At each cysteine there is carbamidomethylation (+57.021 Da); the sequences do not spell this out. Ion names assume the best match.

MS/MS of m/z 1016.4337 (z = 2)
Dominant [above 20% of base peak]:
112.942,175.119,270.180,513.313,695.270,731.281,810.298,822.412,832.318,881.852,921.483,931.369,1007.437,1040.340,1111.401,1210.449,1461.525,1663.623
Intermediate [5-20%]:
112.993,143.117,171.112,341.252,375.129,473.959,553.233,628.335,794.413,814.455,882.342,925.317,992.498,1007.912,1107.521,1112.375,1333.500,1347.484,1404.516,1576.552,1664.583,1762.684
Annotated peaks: y1 at 175.119, y6 at 695.270, y7 at 810.298, y8 at 925.317, y9 at 1040.340, y10 at 1111.401, y11 at 1210.449, y13 at 1404.516, y14++ at 731.281, y16 at 1663.623, y16++ at 832.318, y17 at 1762.684, y17++ at 881.852, y18++ at 931.369, b2 at 171.112, b3 at 270.180, b7 at 628.335, b9 at 822.412, b10 at 921.483, b11 at 992.498, b12 at 1107.521, a2 at 143.117, a9 at 794.413, parent-H2O++ at 1007.437, parent-NH3++ at 1007.912
Match: GLVVSDGGHVADDDSCASDR
Confidence: high, 99%
Formula: C79H126N26O35S
Mass error: -3.5 ppm
Share of listed intensity explained: 71%
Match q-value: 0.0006

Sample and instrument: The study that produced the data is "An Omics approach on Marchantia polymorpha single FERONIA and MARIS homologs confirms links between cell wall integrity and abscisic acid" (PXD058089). Taxon: Marchantia polymorpha. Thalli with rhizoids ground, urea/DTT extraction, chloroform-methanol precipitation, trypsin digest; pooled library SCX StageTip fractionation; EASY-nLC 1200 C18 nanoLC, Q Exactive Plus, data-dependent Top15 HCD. Sample conditions: run type: fraction series; material: thallus with rhizoids; pooled conditions: Tak-1, Tak-2, Mpfer-1, Mpmri-1; extract: strong cation exchange fractionation; fraction: SCX fraction 5. Proteins were digested with trypsin. These are HCD spectra acquired on Q Exactive Plus.